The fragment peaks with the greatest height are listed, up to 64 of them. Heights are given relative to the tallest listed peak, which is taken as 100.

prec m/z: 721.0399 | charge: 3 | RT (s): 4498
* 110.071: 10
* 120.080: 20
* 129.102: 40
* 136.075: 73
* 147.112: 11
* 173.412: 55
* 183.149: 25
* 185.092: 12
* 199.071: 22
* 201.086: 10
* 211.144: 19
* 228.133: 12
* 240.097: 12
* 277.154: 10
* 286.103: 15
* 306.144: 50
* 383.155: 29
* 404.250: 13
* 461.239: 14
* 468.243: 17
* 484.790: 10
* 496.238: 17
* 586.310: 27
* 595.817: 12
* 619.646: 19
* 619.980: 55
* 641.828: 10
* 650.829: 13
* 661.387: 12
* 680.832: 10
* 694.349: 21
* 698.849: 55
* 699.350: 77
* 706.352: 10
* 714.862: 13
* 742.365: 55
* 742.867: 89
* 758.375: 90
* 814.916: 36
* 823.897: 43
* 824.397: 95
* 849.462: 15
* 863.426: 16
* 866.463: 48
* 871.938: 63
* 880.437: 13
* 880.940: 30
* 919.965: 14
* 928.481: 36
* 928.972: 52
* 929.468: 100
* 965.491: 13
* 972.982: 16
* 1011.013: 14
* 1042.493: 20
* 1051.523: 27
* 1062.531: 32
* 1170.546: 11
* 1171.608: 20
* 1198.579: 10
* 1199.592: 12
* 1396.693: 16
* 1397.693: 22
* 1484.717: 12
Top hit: AAYLNLSQEPAHPAMALHAR
Estimated confidence: strong
Molecular formula: C95H149N29O27S
Monoisotopic mass: 2160.0898 Da
Protein's organism: Homo sapiens
Residues whose order the peaks leave open: A1-Y3, P10-H12, P13-R20
Fragment matches: 110.071 [Imm-H] | 136.075 [Imm-Y] | 306.144 [b3] | 586.310 [y11^2+] | 641.828 [y12-18^2+] | 650.829 [y12^2+] | 706.352 [y13-17^2+] | 714.862 [y13^2+] | 758.375 [y14^2+] | 814.916 [y15^2+] | 824.397 [b16-18^2+] | 863.426 [y16-17^2+] | 866.463 [y8] | 871.938 [y16^2+] | 880.940 [b17-18^2+] | 919.965 [y17-17^2+] | 928.481 [y17^2+] | 1171.608 [y11]
Likely co-fragmented peptide: ESSPLYSPTFSDSTSAVKEK/3 at m/z 720.69, with 147.112 [y1] | 404.250 [y3] | 661.387 [y6] | 849.462 [y8] | 1051.523 [y10] | 1396.693 [y13]

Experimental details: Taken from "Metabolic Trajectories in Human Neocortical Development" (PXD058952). The sample material stems from Homo sapiens. Digestion of the proteins employed trypsin. Acquisition details: instrument Orbitrap Fusion, fragmentation HCD.